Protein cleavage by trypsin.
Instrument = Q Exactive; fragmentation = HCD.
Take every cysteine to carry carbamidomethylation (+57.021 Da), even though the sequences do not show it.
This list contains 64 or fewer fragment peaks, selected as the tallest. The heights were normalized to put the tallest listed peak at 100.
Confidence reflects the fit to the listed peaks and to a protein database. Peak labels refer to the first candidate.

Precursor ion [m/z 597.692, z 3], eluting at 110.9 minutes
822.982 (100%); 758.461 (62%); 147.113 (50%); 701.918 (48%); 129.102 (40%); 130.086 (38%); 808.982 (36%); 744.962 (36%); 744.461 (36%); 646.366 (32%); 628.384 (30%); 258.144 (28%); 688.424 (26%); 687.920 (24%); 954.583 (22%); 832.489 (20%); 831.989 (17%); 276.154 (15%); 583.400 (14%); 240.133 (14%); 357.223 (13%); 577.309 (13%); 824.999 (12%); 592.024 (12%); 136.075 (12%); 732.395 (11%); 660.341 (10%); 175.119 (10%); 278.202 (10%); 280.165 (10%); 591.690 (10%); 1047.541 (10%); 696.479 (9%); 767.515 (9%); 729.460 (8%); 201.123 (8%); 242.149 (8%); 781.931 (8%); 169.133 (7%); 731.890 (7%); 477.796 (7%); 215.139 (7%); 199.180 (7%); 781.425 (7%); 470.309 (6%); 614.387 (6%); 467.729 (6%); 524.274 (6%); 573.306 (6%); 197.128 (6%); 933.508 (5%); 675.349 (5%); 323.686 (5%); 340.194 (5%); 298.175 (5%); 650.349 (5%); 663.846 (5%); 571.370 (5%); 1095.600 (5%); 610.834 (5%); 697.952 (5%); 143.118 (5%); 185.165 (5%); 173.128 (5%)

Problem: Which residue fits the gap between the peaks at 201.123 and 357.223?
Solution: With a residue mass of 156.101, arginine (R) matches the gap of 156.100.

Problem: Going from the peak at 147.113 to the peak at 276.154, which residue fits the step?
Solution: The gap comes to 129.041. The residue that fits is glutamate (E), residue mass 129.043.

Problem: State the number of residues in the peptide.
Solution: 15 residues.

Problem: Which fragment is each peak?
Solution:
ion	m/z
y1	147.113
y2	276.154
y5	650.349
y9	1095.600
b2	201.123
b3	357.223
b4	470.309
b6	696.479
b7	767.515
b10 2+	571.370
b11 2+	628.384
b12 2+	701.918
b13 2+	758.461
b14 2+	822.982
y1-H2O	129.102
y1-NH3	130.086
y2-H2O	258.144
b3-NH3	340.194
a2	173.128
prec-H2O 3+	591.690
prec-NH3 3+	592.024

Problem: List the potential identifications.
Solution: VTRIILAAFRNFLEK
Reliability: confident

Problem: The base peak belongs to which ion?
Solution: That's b14 2+ at m/z 822.982, in other words the first 14 residues (VTRIILAAFRNFLE), charge 2+.